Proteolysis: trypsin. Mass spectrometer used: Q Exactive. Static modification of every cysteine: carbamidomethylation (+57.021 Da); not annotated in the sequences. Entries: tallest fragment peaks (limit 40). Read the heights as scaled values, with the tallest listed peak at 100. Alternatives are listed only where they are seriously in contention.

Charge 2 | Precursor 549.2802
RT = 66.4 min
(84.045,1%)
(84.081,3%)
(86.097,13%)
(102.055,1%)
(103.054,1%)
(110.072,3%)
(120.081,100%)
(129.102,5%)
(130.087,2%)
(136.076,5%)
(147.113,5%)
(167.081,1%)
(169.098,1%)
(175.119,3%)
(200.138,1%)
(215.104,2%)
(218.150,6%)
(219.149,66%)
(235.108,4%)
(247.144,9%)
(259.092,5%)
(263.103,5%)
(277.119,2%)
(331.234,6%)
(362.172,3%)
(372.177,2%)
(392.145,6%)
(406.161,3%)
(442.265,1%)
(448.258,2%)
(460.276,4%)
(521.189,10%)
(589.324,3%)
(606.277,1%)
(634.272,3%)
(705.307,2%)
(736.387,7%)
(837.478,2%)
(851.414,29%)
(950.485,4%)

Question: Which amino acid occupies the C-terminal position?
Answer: K, lysine.

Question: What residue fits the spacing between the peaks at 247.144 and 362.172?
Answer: The gap amounts to 115.028; the matching residue is aspartate (D) at residue mass 115.027.

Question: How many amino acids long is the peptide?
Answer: Number of residues: 9.

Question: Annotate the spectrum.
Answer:
- 147.11: y1
- 218.15: y2
- 331.23: y3
- 460.28: y4
- 589.32: y5
- 736.39: y6
- 851.41: y7
- 950.49: y8
- 247.14: b2
- 362.17: b3
- 129.10: y1-H2O
- 130.09: y1-NH3
- 200.14: y2-H2O
- 442.27: y4-H2O
- 219.15: a2
- 215.10: internal VD
- 235.11: internal DF-CO
- 259.09: internal EE
- 263.10: internal DF
- 277.12: internal FE
- 372.18: internal EEL
- 392.15: internal DFE
- 406.16: internal FEE
- 521.19: internal DFEE
- 84.05: imm E-H2O
- 84.08: imm K-NH3
- 86.10: imm L/I
- 102.06: imm E
- 120.08: imm F

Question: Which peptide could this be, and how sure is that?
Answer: FVDFEELAK (confidence 99%)